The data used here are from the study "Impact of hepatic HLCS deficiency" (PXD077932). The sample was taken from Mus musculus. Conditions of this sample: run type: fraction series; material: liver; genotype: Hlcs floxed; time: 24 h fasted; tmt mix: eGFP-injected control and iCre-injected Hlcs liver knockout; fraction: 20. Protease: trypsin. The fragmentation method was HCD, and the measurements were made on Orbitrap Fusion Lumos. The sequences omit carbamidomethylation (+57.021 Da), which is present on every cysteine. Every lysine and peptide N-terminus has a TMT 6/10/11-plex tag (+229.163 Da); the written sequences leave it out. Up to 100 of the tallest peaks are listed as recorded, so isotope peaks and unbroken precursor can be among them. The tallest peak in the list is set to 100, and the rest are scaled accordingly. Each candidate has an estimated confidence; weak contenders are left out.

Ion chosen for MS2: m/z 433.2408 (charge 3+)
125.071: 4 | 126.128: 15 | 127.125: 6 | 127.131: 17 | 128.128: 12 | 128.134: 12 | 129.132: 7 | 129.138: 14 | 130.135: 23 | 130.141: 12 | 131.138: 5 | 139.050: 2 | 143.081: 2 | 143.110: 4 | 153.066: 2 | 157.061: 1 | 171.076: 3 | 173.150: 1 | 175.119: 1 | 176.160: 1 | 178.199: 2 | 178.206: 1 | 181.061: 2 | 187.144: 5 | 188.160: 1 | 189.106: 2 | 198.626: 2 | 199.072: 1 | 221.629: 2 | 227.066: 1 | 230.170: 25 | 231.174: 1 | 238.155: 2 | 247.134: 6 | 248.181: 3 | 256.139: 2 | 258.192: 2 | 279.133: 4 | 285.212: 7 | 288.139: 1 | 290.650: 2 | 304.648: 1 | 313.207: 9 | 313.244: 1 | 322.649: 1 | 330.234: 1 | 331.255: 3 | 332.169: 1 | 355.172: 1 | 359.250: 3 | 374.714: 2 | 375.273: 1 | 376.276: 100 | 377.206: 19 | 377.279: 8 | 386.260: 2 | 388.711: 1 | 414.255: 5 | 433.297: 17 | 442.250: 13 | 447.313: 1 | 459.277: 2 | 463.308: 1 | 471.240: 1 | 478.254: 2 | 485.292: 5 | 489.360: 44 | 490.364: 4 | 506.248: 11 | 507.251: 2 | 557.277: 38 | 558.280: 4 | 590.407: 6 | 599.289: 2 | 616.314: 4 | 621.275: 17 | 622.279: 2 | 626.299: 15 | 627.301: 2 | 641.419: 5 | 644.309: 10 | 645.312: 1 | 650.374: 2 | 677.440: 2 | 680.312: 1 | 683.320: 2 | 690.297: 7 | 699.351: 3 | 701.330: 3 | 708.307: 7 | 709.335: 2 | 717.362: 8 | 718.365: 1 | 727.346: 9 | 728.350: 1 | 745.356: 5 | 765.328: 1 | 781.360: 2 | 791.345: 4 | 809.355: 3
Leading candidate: M(ox)EDSTLK - 99%
Modifications: oxidation on M1; Chemical formula: C49[13C]8H98N10[15N]2O19S; Calculated mass: 1296.7001 Da; Mass error: +0.4 ppm; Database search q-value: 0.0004; Protein: Sulfotransferase 1 family member D1 (Sult1d1, Q3UZZ6); Position in protein: 284-290; Residues whose order the peaks leave open: none
Fragment ions:
ion	m/z
y1	376.276
y2	489.360
y3	590.407
y4	677.440
b1	377.206
b2	506.248
b3	621.275
b4	708.307
b5	809.355
y1-NH3	359.250
b2-CH4SO	442.250
b3-CH4SO	557.277
b4-CH4SO	644.309
b4-H2O	690.297
b5-CH4SO	745.356
b5-H2O	791.345
a2	478.254
a4	680.312
a5	781.360
tag ion	230.170
tag reporter	126.128
tag reporter	127.125
tag reporter	127.131
tag reporter	128.128
tag reporter	128.134
tag reporter	129.132
tag reporter	129.138
tag reporter	130.135
tag reporter	130.141
tag reporter	131.138
tag ion isotope	231.174
y1 isotope	377.279
y2 isotope	490.364
b2 isotope	507.251
b3-CH4SO isotope	558.280
b3 isotope	622.279
b4-CH4SO isotope	645.312